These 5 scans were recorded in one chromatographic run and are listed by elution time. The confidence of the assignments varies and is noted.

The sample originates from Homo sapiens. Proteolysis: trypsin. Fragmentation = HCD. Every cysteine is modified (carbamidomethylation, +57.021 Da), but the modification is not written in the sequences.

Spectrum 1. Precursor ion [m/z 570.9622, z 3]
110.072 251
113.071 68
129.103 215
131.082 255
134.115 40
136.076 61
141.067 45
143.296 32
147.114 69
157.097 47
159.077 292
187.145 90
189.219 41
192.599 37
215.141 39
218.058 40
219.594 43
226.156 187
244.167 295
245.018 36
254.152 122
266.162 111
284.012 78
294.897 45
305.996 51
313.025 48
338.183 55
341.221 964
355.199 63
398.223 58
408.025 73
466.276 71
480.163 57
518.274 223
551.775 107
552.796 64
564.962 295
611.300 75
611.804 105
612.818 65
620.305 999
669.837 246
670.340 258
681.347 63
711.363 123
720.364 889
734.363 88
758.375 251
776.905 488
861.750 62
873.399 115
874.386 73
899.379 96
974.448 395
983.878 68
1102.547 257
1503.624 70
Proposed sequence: GTITVHKTDSSNEPPK, confident
Peak labels: {"147.114": "y1+", "244.167": "y2+", "341.221": "y3+", "758.375": "y7+", "873.399": "y8+", "974.448": "y9+", "1102.547": "y10+", "551.775": "y10++", "620.305": "y11++", "669.837": "y12++", "720.364": "y13++", "776.905": "y14++", "518.274": "y14+++", "159.077": "b2+", "734.363": "b14++", "129.103": "y1-H2O+", "226.156": "y2-H2O+", "611.300": "y11-H2O++", "711.363": "y13-H2O++", "141.067": "b2-H2O+", "254.152": "b3-H2O+", "355.199": "b4-H2O+", "131.082": "a2+", "564.962": "precursor-H2O+++", "187.145": "internal TI-CO", "215.141": "internal TI", "266.162": "internal HK", "338.183": "internal TVH", "110.072": "H immonium", "611.804": "y11-H2O++ isotope", "670.340": "y12++ isotope"}

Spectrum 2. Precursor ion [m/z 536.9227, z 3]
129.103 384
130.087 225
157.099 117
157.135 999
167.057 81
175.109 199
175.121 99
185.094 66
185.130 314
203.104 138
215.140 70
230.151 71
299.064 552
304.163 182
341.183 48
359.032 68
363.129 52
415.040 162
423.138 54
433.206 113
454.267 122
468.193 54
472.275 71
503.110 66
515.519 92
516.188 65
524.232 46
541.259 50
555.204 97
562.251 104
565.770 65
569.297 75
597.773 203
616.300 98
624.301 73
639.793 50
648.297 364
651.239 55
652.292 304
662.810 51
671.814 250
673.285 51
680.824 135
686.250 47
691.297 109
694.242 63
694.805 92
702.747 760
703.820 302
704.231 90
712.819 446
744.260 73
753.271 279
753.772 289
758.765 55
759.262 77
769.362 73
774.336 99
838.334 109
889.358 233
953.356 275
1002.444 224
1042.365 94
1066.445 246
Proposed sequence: ALETKLDM[+15.9949]EEEER, confident
Peak labels: {"175.121": "y1+", "304.163": "y2+", "433.206": "y3+", "562.251": "y4+", "691.297": "y5+", "838.334": "y6+", "953.356": "y7+", "1066.445": "y8+", "597.773": "y9++", "648.297": "y10++", "712.819": "y11++", "769.362": "y12++", "185.130": "b2+", "673.285": "y5-H2O+", "774.336": "y6-CH4SO+", "889.358": "y7-CH4SO+", "1002.444": "y8-CH4SO+", "565.770": "y9-CH4SO++", "616.300": "y10-CH4SO++", "680.824": "y11-CH4SO++", "703.820": "y11-H2O++", "157.135": "a2+"}

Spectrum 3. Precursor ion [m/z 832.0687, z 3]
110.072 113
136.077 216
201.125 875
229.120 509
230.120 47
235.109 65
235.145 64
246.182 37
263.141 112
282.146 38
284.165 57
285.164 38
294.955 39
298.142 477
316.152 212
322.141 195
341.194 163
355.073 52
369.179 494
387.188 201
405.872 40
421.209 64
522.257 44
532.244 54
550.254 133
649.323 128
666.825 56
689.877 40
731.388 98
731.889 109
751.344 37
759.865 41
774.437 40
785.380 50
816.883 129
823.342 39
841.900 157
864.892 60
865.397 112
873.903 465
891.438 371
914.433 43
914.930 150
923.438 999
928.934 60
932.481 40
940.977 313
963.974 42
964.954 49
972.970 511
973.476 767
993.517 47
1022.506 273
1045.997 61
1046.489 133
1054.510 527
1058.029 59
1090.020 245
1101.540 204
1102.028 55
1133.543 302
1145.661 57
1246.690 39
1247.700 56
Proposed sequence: DLSAYVVNNADDM[+15.9949]DRIMTLGHK, possible; DLSAYVVNNADDMDRIM[+15.9949]TLGHK, unlikely
The site of the modification is ambiguous.
Peak labels (top candidate): {"341.194": "y3+", "666.825": "y11++", "759.865": "y13++", "816.883": "y14++", "873.903": "y15++", "923.438": "y16++", "972.970": "y17++", "1054.510": "y18++", "1090.020": "y19++", "1133.543": "y20++", "229.120": "b2+", "316.152": "b3+", "387.188": "b4+", "550.254": "b5+", "649.323": "b6+", "751.344": "y13-NH3++", "841.900": "y15-CH4SO++", "864.892": "y15-H2O++", "865.397": "y15-NH3++", "891.438": "y16-CH4SO++", "914.433": "y16-H2O++", "914.930": "y16-NH3++", "940.977": "y17-CH4SO++", "963.974": "y17-H2O++", "1022.506": "y18-CH4SO++", "1045.997": "y18-NH3++", "1058.029": "y19-CH4SO++", "1101.540": "y20-CH4SO++", "298.142": "b3-H2O+", "369.179": "b4-H2O+", "532.244": "b5-H2O+", "201.125": "a2+", "522.257": "a5+", "235.109": "internal AY", "235.145": "internal YV-CO", "263.141": "internal YV", "322.141": "internal SAY", "421.209": "internal SAYV", "110.072": "H immonium", "136.077": "Y immonium", "973.476": "y17++ isotope", "1046.489": "y18-NH3++ isotope"}

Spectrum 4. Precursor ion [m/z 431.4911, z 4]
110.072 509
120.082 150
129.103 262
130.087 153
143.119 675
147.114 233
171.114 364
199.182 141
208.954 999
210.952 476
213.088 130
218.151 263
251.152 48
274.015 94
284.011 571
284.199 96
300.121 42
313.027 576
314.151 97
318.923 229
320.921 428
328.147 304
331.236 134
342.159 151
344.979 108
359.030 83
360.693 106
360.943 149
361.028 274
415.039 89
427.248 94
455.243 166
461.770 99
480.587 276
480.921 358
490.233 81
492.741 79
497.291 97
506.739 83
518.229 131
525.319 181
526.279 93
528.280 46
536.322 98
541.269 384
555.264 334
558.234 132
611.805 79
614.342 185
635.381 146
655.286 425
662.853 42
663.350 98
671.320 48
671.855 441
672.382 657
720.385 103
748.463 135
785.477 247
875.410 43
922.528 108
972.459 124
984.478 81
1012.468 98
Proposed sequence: GIIPN[+0.9840]SFAHIFGHIAK, confident
Peak labels: {"147.114": "y1+", "218.151": "y2+", "331.236": "y3+", "525.319": "y5+", "672.382": "y6+", "785.477": "y7+", "922.528": "y8+", "461.770": "y8++", "497.291": "y9++", "614.342": "y11++", "671.855": "y12++", "720.385": "y13++", "480.587": "y13+++", "360.693": "y13++++", "171.114": "b2+", "284.199": "b3+", "526.279": "b10++", "129.103": "y1-H2O+", "130.087": "y1-NH3+", "662.853": "y12-H2O++", "663.350": "y12-NH3++", "143.119": "a2+", "300.121": "internal PN[+0.9840]S", "342.159": "internal FGH", "455.243": "internal HIFG", "518.229": "internal PN[+0.9840]SFA", "655.286": "internal PN[+0.9840]SFAH", "110.072": "H immonium", "120.082": "F immonium", "360.943": "y13++++ isotope", "480.921": "y13+++ isotope"}

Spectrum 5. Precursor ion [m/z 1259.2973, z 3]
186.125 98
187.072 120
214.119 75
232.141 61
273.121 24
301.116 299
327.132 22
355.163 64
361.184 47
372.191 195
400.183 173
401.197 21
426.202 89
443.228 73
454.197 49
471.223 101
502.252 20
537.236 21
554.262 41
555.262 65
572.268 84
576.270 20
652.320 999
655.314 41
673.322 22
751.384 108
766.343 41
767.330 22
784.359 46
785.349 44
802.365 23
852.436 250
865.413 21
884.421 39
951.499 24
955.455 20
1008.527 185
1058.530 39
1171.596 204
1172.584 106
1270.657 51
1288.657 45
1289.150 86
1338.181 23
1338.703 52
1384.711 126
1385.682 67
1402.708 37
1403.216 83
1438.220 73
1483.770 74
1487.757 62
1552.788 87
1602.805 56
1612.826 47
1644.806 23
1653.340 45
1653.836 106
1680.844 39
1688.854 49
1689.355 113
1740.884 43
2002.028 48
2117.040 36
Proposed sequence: GENVATTEVAEVFEALDFLQEVNVYGVTVPGHEGR, confident
Peak labels: {"232.141": "y2+", "361.184": "y3+", "555.262": "y5+", "652.320": "y6+", "751.384": "y7+", "852.436": "y8+", "951.499": "y9+", "1008.527": "y10+", "1171.596": "y11+", "1270.657": "y12+", "1384.711": "y13+", "1483.770": "y14+", "1612.826": "y15+", "1740.884": "y16+", "1058.530": "y19++", "1288.657": "y23++", "1338.181": "y24++", "1402.708": "y25++", "1438.220": "y26++", "1487.757": "y27++", "1602.805": "y29++", "1653.340": "y30++", "1688.854": "y31++", "187.072": "b2+", "301.116": "b3+", "400.183": "b4+", "471.223": "b5+", "572.268": "b6+", "673.322": "b7+", "802.365": "b8+", "1644.806": "y30-NH3++", "454.197": "b5-NH3+", "554.262": "b6-H2O+", "655.314": "b7-H2O+", "784.359": "b8-H2O+", "785.349": "b8-NH3+", "955.455": "b10-NH3+", "273.121": "a3+", "372.191": "a4+", "443.228": "a5+", "186.125": "internal NV-CO", "214.119": "internal NV", "1289.150": "y23++ isotope", "1403.216": "y25++ isotope", "1653.836": "y30++ isotope", "1689.355": "y31++ isotope"}